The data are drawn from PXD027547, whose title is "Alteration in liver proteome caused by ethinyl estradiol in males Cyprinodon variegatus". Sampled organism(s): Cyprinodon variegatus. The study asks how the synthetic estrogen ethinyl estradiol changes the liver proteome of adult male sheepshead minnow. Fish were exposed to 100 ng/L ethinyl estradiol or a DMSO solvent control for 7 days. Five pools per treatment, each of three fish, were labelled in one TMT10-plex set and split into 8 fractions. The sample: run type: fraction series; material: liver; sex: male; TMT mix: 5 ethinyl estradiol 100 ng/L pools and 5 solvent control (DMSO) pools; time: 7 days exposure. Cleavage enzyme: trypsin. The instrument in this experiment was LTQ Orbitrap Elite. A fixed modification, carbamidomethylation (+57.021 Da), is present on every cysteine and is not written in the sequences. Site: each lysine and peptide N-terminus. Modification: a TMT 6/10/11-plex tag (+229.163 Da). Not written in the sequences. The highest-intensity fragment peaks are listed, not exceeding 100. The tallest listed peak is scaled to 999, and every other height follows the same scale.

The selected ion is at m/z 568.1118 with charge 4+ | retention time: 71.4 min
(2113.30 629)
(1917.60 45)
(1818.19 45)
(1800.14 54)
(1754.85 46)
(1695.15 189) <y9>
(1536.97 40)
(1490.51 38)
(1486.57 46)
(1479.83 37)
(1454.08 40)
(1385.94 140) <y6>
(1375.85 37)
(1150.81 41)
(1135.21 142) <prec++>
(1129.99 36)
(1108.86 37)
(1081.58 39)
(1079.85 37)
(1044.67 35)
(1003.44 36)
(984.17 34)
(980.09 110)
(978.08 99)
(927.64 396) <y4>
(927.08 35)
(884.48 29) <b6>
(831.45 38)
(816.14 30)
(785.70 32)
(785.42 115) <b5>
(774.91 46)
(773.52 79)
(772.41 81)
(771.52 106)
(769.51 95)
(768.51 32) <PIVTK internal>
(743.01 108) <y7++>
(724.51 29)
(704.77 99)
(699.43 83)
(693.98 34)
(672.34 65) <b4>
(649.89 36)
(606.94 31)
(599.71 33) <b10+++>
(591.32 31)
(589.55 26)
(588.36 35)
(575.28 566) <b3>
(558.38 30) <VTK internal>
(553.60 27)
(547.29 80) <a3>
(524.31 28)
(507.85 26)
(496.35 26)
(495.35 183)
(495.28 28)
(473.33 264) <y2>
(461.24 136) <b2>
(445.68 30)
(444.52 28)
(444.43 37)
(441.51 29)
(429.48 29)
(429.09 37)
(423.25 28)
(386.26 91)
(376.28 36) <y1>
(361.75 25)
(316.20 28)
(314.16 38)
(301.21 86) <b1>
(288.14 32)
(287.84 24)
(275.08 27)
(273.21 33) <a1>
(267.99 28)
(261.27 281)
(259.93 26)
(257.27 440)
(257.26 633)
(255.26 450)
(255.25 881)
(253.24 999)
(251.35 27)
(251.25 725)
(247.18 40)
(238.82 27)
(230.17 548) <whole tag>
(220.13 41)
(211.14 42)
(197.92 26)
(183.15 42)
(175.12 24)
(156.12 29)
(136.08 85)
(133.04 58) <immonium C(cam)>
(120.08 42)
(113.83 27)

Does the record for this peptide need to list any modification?
No.

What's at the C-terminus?
Lysine, symbol K.

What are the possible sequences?
ACNPIVTKPKPK
Assignment confidence: confident, 99%

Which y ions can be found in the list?
y1, y2, y4, y6, y7 and y9.

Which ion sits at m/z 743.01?
That peak, m/z 743.01, is y7++: the last 7 residues (VTKPKPK), charge 2+.

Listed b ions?
b1, b2, b3, b4, b5, b6 and b10.